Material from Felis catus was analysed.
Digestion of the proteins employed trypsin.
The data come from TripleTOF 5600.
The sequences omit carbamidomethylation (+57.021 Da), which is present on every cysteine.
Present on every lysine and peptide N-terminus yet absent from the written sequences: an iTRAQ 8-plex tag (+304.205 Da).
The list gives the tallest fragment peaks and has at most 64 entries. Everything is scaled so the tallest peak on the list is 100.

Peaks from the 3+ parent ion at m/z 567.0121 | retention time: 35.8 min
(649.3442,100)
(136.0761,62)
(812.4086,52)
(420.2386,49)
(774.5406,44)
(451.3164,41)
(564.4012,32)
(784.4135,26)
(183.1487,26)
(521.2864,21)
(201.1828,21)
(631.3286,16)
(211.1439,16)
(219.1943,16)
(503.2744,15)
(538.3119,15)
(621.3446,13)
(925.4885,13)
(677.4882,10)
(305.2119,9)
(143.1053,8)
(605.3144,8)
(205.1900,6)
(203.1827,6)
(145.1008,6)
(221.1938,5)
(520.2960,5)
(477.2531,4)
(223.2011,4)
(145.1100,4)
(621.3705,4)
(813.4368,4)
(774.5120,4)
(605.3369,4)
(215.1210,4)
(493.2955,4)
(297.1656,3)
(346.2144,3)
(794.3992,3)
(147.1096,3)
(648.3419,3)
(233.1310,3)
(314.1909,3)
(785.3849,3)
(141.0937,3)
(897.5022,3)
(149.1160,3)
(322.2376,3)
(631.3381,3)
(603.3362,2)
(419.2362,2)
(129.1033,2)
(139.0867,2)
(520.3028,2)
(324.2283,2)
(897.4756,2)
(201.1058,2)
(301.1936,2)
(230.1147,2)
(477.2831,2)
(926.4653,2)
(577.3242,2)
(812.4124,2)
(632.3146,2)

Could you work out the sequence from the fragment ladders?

The precursor appears at m/z 567.0121 with charge 3+; its neutral mass is 1698.014 Da.

Here is the y series, read from the C-terminus and starting from water plus a proton (19.018):
y1 451.3164: +432.2986 = K(+304.21)
y2 564.4012: +113.0848 = L/I
y3 677.4882: +113.0870 = L/I
y4 774.5406: +97.0524 = P
What remains between the final y ion and the whole peptide (MH+)? 924.48 = an unassigned stretch

Beginning at a proton (1.007), read the b ions from the N-terminus:
b1 420.2386: +419.2313 = D with the terminal +304.21
b2 521.2864: +101.0478 = T
b3 649.3442: +128.0578 = Q
b4 812.4086: +163.0644 = Y
b5 925.4885: +113.0799 = L/I

For the matched peptide, DTQYLPLLK, the calculated mass is 1698.018 Da. The masses do not tell L from I, so that choice is not read from the ladders.

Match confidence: 99%
Ions assigned: b_3 at 649.3442; imm. Y at 136.0761; b_4 at 812.4086; b_1 at 420.2386; y_4 at 774.5406; y_1 at 451.3164; y_2 at 564.4012; a_4 at 784.4135; internal LP-28 at 183.1487; b_2 at 521.2864; internal LP at 211.1439; b_2-18 at 503.2744; a_3 at 621.3446; b_5 at 925.4885; y_3 at 677.4882; intact tag at 305.2119; a_2 at 493.2955; b_4-18 at 794.3992; a_5 at 897.5022; b_3-18 at 631.3381; internal LPL at 324.2283; internal TQ at 230.1147; b_3-17 at 632.3146